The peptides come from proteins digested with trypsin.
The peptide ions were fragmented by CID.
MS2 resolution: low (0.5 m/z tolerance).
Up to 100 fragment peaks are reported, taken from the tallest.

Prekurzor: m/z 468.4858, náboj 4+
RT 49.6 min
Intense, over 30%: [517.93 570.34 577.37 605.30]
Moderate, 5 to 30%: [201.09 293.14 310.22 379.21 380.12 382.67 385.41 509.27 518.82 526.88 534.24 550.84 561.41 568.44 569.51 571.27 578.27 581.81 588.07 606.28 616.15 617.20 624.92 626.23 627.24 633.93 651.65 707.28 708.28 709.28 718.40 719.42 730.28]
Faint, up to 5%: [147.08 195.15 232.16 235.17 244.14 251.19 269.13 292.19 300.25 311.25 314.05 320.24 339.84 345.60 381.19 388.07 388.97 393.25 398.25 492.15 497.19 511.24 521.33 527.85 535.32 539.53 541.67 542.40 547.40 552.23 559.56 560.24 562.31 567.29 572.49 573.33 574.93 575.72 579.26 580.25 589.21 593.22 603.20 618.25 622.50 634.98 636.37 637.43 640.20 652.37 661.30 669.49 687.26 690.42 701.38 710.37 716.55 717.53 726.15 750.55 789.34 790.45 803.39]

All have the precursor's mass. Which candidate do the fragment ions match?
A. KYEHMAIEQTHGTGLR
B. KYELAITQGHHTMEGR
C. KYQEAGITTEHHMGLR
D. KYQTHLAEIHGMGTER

B. Count the b and y ions that match: 11 for A, 23 for B, 15 for C and 11 for D.

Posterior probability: 0.99
Ion assignments:
232.16 → y(2)
292.19 → b(2)
385.41 → y(10)(3+)
492.15 → y(4)
517.93 → y(9)-H2O(2+)
526.88 → y(9)(2+)
534.24 → b(4)
535.32 → b(4) M+1
568.44 → y(10)-H2O(2+)
577.37 → y(10)(2+)
581.81 → y(15)(3+)
593.22 → y(5)
605.30 → b(5)
606.28 → b(5) M+1
633.93 → y(11)(2+)
718.40 → b(6)
719.42 → b(6) M+1
730.28 → y(6)